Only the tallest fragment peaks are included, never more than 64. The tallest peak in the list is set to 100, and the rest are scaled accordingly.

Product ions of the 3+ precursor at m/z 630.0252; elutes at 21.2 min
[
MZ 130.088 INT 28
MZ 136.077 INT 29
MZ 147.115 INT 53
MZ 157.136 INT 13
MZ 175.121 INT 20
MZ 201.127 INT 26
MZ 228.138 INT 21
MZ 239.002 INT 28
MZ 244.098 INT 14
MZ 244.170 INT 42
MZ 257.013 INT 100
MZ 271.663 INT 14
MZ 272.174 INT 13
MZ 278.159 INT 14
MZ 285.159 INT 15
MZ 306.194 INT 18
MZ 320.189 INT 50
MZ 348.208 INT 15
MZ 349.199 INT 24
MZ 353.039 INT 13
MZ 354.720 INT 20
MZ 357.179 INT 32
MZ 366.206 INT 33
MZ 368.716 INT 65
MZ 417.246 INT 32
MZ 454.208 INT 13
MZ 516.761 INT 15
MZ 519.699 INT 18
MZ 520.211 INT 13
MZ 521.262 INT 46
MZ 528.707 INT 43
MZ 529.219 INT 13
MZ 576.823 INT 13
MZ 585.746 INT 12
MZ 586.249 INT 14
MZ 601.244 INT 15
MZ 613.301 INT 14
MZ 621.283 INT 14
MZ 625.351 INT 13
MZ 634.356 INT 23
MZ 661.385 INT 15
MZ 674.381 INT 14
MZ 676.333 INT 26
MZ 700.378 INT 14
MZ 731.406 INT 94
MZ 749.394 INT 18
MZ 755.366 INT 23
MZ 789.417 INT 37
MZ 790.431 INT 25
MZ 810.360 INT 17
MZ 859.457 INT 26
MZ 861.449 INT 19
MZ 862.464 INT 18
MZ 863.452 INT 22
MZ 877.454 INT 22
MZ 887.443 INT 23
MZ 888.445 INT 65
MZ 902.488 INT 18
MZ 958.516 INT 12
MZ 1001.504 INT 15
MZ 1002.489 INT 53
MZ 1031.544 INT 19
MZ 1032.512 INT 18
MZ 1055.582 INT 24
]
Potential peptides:
* PLHPPPPPPVQPPQHPR	99%
Mass error: +14.3 ppm
Cleavages seen: 11 of 16
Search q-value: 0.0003
Protein match: Apoptotic chromatin condensation inducer in the nucleus (ACIN1, Q9UKV3)
Taxon: Homo sapiens
Residues whose order the peaks leave open: P1-H3, P13-H15
Annotated peaks:
y6 731.41
b7²⁺ 368.72
b6²⁺ 320.19
y6²⁺ 366.21
b8²⁺ 417.25
y7 859.46
y9 1055.58
y5 634.36
y1 175.12
b3 348.21
b5²⁺ 271.66
y2 272.17
y10²⁺ 576.82
y11²⁺ 625.35
y8 958.52

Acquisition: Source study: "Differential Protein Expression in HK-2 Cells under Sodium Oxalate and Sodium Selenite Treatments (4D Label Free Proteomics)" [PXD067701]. This one is from Homo sapiens. Experimental condition: strain: HK-2; material: cells; treatment: sodium oxalate. Protein digestion was performed with trypsin. For these measurements the instrument was Q Exactive and fragmentation was done by HCD.